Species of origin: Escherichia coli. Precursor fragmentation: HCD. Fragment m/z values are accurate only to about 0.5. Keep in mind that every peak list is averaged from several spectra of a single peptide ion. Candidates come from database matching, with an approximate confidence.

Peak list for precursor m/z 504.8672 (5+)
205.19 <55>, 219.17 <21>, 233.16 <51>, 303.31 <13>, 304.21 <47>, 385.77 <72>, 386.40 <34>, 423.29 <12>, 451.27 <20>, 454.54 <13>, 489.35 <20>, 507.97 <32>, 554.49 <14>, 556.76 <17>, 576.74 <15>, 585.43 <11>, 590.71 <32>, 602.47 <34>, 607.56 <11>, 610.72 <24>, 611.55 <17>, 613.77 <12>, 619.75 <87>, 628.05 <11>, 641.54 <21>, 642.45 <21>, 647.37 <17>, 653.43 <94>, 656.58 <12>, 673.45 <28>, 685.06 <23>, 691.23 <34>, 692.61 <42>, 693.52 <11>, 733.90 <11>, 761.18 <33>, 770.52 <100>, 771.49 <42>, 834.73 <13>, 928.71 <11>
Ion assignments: {"a2": 205.19, "b2": 233.16, "y2": 303.31, "b3": 304.21, "y7^2": 385.77, "a4": 423.29, "b4": 451.27, "y8^2": 454.54, "y4": 489.35, "y13^3": 507.97, "y10^2": 554.49, "y14^3": 556.76, "y5-NH3": 585.43, "y15^3": 590.71, "y5": 602.47, "y11^2 or b16-H2O^3": 610.72, "y16^3": 619.75, "b6-H2O": 647.37, "y17^3": 653.43, "y6": 673.45, "y12^2": 692.61, "y13^2": 761.18, "y7": 770.52, "y7+i": 771.49, "y14^2": 834.73, "y16^2": 928.71}
Call: TMAFLTSTFHYLLSHPAIADRK (confidence 99%)
Modifications: none | Elemental formula: C116H178N30O31S | Explained intensity: 78% | Bonds covered: 16 of 21 | Protein: ATP-dependent RNA helicase RhlB (rhlB, P0A8J8) | Position in protein: 60-81 | Residues whose order the peaks leave open: T1-M2, Y11-L12, L13-S14, A19-D20, R21-K22